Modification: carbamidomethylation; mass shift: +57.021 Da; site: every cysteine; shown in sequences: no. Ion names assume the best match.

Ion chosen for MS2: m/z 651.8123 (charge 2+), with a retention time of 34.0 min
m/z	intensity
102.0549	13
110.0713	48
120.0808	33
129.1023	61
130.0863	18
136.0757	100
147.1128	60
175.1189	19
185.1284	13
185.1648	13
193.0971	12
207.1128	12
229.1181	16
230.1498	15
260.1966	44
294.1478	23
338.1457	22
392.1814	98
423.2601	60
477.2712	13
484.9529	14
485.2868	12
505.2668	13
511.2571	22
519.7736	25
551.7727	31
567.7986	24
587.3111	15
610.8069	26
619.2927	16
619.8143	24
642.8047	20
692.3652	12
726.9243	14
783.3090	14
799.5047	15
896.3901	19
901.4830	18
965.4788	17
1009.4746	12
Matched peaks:
mz,ion
147.11,y1 +K
294.15,y2 +M[Oxidation]
692.37,y6
965.48,y8 +CL
551.77,y9^2 +H
338.15,b3 +EAH
783.31,b7
896.39,b8 +L
1009.47,b9 +L
129.10,y1-18
130.09,y1-17
230.15,y2-64
901.48,y8-64
519.77,y9-64^2
102.05,a1
619.81,precursor-64^2
642.80,precursor-18^2
110.07,imm H
Peptide matches:
#1 EAHCLGDLLM[Oxidation]K - firm, 99%
PTMs: oxidation on M10; Calculated mass: 1301.6108 Da; Precursor mass error: -0.6 ppm; Share of listed intensity explained: 43%; Cleavages seen: 7 of 10; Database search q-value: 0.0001; Order not fixed by the main ion series: E1-A2, C4-L5, G6-D7

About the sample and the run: Proteins were subjected to digestion with trypsin. The mass spectrometer used was Orbitrap Exploris 480, with HCD as the fragmentation method.